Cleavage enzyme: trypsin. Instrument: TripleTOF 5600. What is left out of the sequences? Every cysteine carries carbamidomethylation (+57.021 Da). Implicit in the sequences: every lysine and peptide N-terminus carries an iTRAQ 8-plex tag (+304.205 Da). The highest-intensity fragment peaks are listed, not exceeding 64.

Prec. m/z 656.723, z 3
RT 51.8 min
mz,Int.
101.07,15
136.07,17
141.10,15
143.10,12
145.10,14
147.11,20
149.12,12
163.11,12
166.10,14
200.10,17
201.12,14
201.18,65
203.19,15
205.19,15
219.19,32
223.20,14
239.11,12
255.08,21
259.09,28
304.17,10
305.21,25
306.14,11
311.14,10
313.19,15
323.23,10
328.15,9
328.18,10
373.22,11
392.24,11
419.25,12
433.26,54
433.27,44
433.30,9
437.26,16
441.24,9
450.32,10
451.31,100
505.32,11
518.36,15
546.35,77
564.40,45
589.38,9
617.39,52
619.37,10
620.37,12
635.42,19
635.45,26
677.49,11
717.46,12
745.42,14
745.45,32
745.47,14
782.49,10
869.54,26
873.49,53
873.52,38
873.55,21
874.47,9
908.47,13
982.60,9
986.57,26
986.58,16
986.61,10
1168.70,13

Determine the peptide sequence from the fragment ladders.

The precursor at m/z 656.723, charge 3+, has a neutral mass of 1967.147 Da.

y series (read from the C-terminus; start 19.018, water plus a proton):
y1 451.31: +432.29 = K(+304.21)
y2 564.40: +113.09 = L/I
y3 635.45: +71.05 = A
y5 869.54: +234.09 = maybe A + Y, or F + S; order not shown
Spacing between the final y ion and MH+: 1098.61 = a gap of unknown composition

b ions, from the N-terminus, starting at a proton (1.007):
b1 433.27: +432.26 = Q with the terminal +304.21
b2 546.35: +113.08 = L/I
b3 617.39: +71.04 = A
b4 745.45: +128.06 = Q
b5 873.52: +128.07 = Q
b6 986.61: +113.09 = L/I

Between the cleavages of b 986.61 and y 869.54, by the precursor mass: 113.01 = L/I

So far the sequence reads QLAQQLL<gap 234.09>ALK, with masses in place of the unread parts. L = Leu or Ile.

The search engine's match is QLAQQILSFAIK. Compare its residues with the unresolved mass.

SF weighs 234.100, for the gap of 234.09.
Its calculated mass is 1967.203 Da, and the precursor gives 1967.147.

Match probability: 0.99
Ions assigned: 451.31 [y1 +K]; 564.40 [y2 +I]; 635.45 [y3 +A]; 869.54 [y5 +SF]; 433.27 [b1 +Q]; 546.35 [b2 +L]; 617.39 [b3 +A]; 745.45 [b4 +Q]; 873.52 [b5 +Q]; 986.61 [b6 +I]; 1168.70 [b8-H2O]; 518.36 [a2]; 306.14 [internal SFA]; 101.07 [imm(Q)]; 305.21 [whole tag]